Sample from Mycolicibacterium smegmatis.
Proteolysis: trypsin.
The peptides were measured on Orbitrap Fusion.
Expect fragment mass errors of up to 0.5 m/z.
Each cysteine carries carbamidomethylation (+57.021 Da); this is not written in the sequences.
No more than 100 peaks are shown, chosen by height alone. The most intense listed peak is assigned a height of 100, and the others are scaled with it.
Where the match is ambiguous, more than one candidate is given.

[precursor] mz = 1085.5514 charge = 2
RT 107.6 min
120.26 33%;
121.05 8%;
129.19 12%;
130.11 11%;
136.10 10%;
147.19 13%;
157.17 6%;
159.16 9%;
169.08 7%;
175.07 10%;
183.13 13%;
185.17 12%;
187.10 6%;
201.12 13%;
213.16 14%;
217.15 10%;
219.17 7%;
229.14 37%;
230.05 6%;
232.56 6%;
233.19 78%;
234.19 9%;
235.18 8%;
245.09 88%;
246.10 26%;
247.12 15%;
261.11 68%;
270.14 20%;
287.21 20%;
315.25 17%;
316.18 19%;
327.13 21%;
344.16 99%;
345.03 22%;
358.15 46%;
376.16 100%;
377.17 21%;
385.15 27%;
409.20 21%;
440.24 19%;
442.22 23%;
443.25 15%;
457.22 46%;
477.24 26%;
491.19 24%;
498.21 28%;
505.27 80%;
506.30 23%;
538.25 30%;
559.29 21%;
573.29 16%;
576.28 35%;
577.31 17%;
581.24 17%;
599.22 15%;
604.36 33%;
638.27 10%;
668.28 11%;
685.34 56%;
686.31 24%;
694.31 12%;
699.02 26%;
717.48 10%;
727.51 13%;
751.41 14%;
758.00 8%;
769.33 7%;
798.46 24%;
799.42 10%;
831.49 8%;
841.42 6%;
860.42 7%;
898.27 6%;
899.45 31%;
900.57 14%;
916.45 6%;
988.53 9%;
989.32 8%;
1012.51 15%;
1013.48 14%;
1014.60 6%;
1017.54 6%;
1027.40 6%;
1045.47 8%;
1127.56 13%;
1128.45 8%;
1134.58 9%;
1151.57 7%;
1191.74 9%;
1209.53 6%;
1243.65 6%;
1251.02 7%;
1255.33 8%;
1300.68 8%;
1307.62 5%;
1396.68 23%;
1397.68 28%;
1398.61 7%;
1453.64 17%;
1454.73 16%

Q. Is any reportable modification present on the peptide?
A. Negative.

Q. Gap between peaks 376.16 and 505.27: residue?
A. They sit 129.11 apart, and that matches glutamate (E) (residue mass 129.04).

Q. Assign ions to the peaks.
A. y1 147.19, y3 409.20, y4 538.25, y5 685.34, y6 798.46, y7 899.45, y8 1012.51, y9 1127.56, y12 1396.68, y12 2+ 699.02, y13 1453.64, y13 2+ 727.51, b2 261.11, b3 376.16, b4 505.27, b5 604.36, b6 717.48, y2-NH3 229.14, y5-NH3 668.28, b3-H2O 358.15, a2 233.19, a4 477.24, a5 576.28, a12 1243.65, imm. Y 136.10, b3 iso1 377.17, b4 iso1 506.30, y5 iso1 686.31, y6 iso1 799.42, y7 iso1 900.57, y9 iso1 1128.45, y13 iso1 1454.73

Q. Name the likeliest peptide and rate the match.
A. FLDEVLGPGDDITLFEYVK
Match probability: 0.99
Also possible: n/a

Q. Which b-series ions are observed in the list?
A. b2, b3, b4, b5 and b6.

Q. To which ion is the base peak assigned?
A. m/z 376.16 = b3; the first 3 residues (FLD), charge 1+.

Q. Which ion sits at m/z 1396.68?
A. The peak at m/z 1396.68 comes from y12, that is, the last 12 residues (PGDDITLFEYVK), charge 1+.